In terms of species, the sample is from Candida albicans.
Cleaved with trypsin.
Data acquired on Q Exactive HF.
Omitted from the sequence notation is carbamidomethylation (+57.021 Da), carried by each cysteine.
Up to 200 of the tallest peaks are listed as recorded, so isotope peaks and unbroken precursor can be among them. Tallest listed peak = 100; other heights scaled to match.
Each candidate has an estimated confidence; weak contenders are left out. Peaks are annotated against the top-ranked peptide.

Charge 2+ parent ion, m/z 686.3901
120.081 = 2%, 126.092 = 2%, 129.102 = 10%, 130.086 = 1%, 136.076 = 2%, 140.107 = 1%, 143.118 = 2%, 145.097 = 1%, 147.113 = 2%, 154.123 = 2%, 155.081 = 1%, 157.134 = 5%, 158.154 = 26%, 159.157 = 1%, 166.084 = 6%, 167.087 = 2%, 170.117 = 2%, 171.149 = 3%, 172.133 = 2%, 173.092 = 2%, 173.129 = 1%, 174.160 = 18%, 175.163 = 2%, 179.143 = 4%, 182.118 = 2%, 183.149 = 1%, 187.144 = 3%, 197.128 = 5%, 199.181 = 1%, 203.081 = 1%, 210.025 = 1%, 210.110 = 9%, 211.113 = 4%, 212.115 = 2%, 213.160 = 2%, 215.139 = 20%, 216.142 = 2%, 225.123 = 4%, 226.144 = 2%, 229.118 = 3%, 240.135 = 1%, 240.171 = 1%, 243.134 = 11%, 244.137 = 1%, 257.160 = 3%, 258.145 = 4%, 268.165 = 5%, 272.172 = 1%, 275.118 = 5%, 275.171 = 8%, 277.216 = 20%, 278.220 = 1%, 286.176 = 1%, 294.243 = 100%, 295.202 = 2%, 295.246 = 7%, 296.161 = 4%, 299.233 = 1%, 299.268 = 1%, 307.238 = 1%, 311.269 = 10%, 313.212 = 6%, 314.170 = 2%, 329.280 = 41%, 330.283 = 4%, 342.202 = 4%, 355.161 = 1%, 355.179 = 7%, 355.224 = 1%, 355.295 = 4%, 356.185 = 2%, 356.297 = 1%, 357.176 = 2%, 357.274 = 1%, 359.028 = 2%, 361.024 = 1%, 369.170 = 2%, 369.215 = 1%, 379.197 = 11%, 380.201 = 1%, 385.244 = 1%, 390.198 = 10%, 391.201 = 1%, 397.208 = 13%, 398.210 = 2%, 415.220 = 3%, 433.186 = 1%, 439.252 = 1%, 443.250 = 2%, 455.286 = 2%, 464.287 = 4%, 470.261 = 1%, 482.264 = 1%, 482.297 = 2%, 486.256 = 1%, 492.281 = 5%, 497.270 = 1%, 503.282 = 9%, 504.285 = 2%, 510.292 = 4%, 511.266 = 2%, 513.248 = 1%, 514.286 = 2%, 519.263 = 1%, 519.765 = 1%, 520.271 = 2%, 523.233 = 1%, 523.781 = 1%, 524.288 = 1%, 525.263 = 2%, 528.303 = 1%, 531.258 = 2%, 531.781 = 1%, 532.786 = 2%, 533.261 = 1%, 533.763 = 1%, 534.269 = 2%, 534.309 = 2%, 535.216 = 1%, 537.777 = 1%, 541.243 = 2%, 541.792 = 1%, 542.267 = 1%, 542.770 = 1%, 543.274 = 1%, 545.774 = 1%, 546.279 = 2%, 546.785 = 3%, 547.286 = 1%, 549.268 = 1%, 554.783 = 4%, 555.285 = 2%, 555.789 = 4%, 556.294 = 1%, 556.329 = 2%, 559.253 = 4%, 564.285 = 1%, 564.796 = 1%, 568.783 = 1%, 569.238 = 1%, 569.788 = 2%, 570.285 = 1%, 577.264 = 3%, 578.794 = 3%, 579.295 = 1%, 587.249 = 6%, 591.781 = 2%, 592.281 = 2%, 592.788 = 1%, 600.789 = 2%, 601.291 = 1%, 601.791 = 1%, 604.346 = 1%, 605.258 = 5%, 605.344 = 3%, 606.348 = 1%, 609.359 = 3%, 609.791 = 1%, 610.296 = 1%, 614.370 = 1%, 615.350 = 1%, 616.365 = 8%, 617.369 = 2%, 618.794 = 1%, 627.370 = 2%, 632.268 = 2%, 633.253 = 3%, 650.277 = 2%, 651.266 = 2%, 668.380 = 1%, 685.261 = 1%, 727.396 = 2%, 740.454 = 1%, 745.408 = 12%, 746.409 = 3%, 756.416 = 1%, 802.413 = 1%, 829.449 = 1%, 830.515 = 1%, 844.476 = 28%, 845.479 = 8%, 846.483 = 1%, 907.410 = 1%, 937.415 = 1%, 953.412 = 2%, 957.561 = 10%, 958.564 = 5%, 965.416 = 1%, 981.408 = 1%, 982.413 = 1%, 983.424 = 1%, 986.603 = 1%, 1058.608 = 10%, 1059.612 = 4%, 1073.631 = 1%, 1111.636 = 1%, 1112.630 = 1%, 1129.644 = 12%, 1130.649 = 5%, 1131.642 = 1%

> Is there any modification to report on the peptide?
No reportable modification.

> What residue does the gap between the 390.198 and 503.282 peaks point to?
Observed difference: 113.084. Matching residue: leucine or isoleucine (L/I). Residue mass: 113.084.

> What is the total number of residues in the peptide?
12 residues in total.

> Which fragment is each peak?
147.113 is y1+ +K; 275.171 is y2+ +Q; 390.198 is y3+ +D; 503.282 is y4+ +I; 616.365 is y5+ +I; 745.408 is y6+ +E; 844.476 is y7+ +V; 957.561 is y8+ +I; 1058.608 is y9+ +T; 1129.644 is y10+ +A; 243.134 is b2+ +EL; 314.170 is b3+ +A; 415.220 is b4+ +T; 528.303 is b5+ +I; 627.370 is b6+ +V; 756.416 is b7+ +E; 129.102 is y1-H2O+; 130.086 is y1-NH3+; 257.160 is y2-H2O+; 258.145 is y2-NH3+; 486.256 is y4-NH3+; 727.396 is y6-H2O+; 1111.636 is y10-H2O+; 225.123 is b2-H2O+; 296.161 is b3-H2O+; 397.208 is b4-H2O+; 510.292 is b5-H2O+; 609.359 is b6-H2O+; 215.139 is a2+; 286.176 is a3+; 342.202 is internal IVE; 357.176 is internal IDQ; 385.244 is internal ATIV; 443.250 is internal TIVE; 455.286 is internal IVEI; 470.261 is internal IIDQ; 216.142 is a2+ M+1; 244.137 is b2+ M+1; 391.201 is y3+ M+1; 398.210 is b4-H2O+ M+1; 504.285 is y4+ M+1; 617.369 is y5+ M+1; 746.409 is y6+ M+1; 845.479 is y7+ M+1; 846.483 is y7+ M+2; 958.564 is y8+ M+1; 1059.612 is y9+ M+1; 1112.630 is y10-H2O+ M+1; 1130.649 is y10+ M+1

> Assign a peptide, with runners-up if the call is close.
ELATIVEIIDQK
Confidence: almost certain
Close rivals: none in contention

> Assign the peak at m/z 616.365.
It is y5+ at m/z 616.365: the last 5 residues (IIDQK), charge 1+.